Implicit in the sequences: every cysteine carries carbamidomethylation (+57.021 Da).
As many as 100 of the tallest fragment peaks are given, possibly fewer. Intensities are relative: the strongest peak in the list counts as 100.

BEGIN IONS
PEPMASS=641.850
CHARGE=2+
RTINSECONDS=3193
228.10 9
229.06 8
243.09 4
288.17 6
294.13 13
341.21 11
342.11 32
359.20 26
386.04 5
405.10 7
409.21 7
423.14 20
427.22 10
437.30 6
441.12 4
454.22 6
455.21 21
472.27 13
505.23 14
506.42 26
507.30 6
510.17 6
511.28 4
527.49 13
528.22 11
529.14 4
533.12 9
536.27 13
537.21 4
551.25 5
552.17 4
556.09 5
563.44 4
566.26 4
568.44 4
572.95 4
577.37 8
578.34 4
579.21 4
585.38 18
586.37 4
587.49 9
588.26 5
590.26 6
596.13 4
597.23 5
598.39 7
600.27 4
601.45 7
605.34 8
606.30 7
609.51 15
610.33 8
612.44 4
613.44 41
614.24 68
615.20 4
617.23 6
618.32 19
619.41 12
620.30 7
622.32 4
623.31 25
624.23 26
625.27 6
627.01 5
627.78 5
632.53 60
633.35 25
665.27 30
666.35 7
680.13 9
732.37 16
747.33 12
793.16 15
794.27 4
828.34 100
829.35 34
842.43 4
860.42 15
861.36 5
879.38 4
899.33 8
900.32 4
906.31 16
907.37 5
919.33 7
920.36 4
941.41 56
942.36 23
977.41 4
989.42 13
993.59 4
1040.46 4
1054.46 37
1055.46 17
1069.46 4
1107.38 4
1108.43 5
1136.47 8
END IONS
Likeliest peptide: LN[Deamidated]ILYELEFK
Confidence: 95%
Runners-up: n/a
PTMs: deamidation on N2
Theoretical neutral mass: 1281.6857 Da
Matched intensity: 48%
Cleavages seen: 9 of 9
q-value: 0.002
Neutral mass: 1281.685 Da
Residues the ladder does not order: none
Fragment assignments:
294.13  y2 +FK
423.14  y3 +E
536.27  y4 +L
665.27  y5 +E
828.34  y6 +Y
941.41  y7 +L
1054.46  y8 +I
528.22  y8^2
585.38  y9^2 +N[Deamidated]
229.06  b2 +LN[Deamidated]
342.11  b3 +I
455.21  b4 +L
618.32  b5 +Y
747.33  b6 +E
860.42  b7 +L
989.42  b8 +E
1136.47  b9 +F
405.10  y3-18
437.30  b4-18
600.27  b5-18
842.43  b7-18
427.22  a4
590.26  a5
632.53  p-18^2
537.21  y4+i
666.35  y5+i
829.35  y6+i
861.36  b7+i
942.36  y7+i
1055.46  y8+i

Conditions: The sample: run type: standard; material: synthetic tryptic peptide pool. Spectra were acquired by CID fragmentation; the instrument was Orbitrap Fusion ETD. Fragment masses are of low resolution, good to about 0.5 m/z. Material: synthetic peptides.